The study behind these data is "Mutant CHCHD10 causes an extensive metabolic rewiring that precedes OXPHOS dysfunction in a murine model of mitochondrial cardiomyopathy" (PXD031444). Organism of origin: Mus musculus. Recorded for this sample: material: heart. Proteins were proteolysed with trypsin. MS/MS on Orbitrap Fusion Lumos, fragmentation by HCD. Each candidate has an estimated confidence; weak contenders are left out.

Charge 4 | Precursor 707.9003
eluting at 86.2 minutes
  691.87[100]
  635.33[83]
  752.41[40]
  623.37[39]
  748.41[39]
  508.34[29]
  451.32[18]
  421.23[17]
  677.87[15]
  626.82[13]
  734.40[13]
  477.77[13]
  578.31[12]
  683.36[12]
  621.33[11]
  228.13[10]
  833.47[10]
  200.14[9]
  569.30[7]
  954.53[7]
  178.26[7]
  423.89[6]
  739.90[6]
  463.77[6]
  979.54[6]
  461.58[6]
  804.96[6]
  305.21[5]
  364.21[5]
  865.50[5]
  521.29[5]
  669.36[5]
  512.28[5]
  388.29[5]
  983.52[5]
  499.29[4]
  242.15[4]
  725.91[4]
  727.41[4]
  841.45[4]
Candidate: (+304.21)-GHLDNISNNLLIGAINIEN(+0.98)GK(+304.21)
Estimated confidence: 99%
Alternative assignments: none
Mods: a TMTpro tag on the N-terminus, deamidation on N19 and a TMTpro tag on K21
Molecular formula: C111[13C]14H208N30[15N]4O39
Error: +1.1 ppm
Bond coverage: 17 of 20
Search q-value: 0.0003
Source protein: Aconitate hydratase, mitochondrial (Aco2, Q99KI0)
Neutral mass: 2827.572 Da
What each peak is:
- y1, 451.32
- y2, 508.34
- y3, 623.37
- y4, 752.41
- y5, 865.50
- y6, 979.54
- b2, 499.29
- b4, 727.41
- b4^2, 364.21
- b5, 841.45
- b5^2, 421.23
- b6, 954.53
- b6^2, 477.77
- b7^2, 521.29
- b8^2, 578.31
- b9^2, 635.33
- b10^2, 691.87
- b11^2, 748.41
- b12^2, 804.96
- b13^2, 833.47
- y4-18, 734.40
- b7-18^2, 512.28
- b8-18^2, 569.30
- b9-17^2, 626.82
- b10-17^2, 683.36
- b11-17^2, 739.90
- int NI-28, 200.14
- int NI, 228.13
- int IGA, 242.15
- cleaved tag, 305.21